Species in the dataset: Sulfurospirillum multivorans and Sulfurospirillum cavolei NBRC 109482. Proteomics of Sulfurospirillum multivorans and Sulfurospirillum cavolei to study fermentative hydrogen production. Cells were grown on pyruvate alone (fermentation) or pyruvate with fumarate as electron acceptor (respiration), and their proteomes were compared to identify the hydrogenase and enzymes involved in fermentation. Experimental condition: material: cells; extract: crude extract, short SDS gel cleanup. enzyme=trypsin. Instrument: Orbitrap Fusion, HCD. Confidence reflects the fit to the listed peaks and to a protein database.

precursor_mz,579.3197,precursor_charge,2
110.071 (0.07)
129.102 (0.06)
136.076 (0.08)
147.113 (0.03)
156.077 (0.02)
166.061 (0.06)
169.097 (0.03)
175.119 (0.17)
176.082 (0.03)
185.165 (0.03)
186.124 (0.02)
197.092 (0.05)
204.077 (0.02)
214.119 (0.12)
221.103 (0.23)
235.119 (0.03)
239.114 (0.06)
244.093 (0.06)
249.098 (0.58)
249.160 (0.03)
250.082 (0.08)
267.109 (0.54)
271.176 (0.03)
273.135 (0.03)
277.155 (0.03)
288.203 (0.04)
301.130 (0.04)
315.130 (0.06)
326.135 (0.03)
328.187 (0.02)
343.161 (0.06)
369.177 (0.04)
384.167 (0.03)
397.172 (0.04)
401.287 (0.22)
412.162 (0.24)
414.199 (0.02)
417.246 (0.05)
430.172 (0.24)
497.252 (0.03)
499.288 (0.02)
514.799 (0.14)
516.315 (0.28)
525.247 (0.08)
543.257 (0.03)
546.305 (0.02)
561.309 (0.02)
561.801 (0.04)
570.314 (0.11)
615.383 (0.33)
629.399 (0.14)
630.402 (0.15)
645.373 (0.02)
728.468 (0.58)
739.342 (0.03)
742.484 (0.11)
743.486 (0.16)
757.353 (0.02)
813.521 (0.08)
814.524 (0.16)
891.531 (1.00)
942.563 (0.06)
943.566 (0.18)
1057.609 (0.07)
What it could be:
- EHYLVDILR, firm, 99%
Modifications: none; Chemical formula: C53H84N14O15; Monoisotopic mass: 1156.6241 Da; Error: +0.7 ppm; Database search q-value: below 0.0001; Organism: Sulfurospirillum multivorans; Measured neutral mass: 1156.625 Da; Order not fixed by the main ion series: none
Annotated peaks: 175.119 (y1 +R) | 288.203 (y2 +L) | 401.287 (y3 +I) | 516.315 (y4 +D) | 615.383 (y5 +V) | 728.468 (y6 +L) | 891.531 (y7 +Y) | 514.799 (y8^2 +H) | 267.109 (b2 +EH) | 430.172 (b3 +Y) | 543.257 (b4 +L) | 757.353 (b6 +VD) | 271.176 (y2-NH3) | 499.288 (y4-NH3) | 249.098 (b2-H2O) | 412.162 (b3-H2O) | 525.247 (b4-H2O) | 739.342 (b6-H2O) | 239.114 (a2) | 570.314 (precursor-H2O^2) | 249.160 (YL-CO internal) | 273.135 (HY-CO internal) | 277.155 (YL internal) | 301.130 (HY internal) | 328.187 (LVD internal) | 110.071 (imm(H)) | 136.076 (imm(Y))
Probably mixed in: VNEALIVLER (2+, m/z 578.34): 214.119 (b2) | 343.161 (b3) | 414.199 (b4) | 417.246 (y3) | 629.399 (y5) | 742.484 (y6) | 813.521 (y7) | 942.563 (y8)